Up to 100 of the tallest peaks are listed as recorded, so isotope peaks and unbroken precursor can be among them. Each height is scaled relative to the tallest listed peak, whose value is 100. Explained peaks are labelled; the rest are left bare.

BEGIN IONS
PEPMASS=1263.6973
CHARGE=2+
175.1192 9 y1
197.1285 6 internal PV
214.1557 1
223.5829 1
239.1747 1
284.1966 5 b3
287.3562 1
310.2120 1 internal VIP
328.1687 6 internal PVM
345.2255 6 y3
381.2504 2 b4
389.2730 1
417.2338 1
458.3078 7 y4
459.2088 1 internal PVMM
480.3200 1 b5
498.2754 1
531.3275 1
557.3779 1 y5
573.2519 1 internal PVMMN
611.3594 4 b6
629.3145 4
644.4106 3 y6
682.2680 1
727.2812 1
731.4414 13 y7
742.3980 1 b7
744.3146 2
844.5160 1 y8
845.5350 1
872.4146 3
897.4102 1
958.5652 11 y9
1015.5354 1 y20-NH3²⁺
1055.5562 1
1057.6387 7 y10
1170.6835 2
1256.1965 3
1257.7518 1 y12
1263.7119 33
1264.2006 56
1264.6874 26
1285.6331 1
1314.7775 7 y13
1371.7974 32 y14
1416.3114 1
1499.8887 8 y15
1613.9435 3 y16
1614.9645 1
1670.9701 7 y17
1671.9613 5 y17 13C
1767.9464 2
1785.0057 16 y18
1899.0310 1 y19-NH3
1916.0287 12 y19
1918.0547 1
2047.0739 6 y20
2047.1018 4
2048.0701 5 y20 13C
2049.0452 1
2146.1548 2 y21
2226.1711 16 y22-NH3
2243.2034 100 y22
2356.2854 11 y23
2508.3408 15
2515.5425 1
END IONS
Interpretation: AVIPVMMNGNKGGSIVNISSVLGIR 99%
Mods: none | Calculated mass: 2525.3822 Da | Error: -0.8 ppm | Bond coverage: 21 of 24 | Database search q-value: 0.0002 | From protein: 3-oxoacyl-(Acyl-carrier-protein) reductase (fabG, A0A060HK75) | Residues: 124-148 | Protein's organism: Nitrososphaera viennensis | Precursor neutral mass: 2525.380 Da

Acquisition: Derived from Nitrososphaera viennensis EN76. Experimental condition: strain: EN76; material: cells; treatment: copper limitation (TETA chelator); time: 13 days; extract: TRIzol protein extract. Digest: trypsin. The peptides were measured on Q Exactive Plus. Processing: isotope clusters collapsed and converted to charge 1; other peaks left as measured.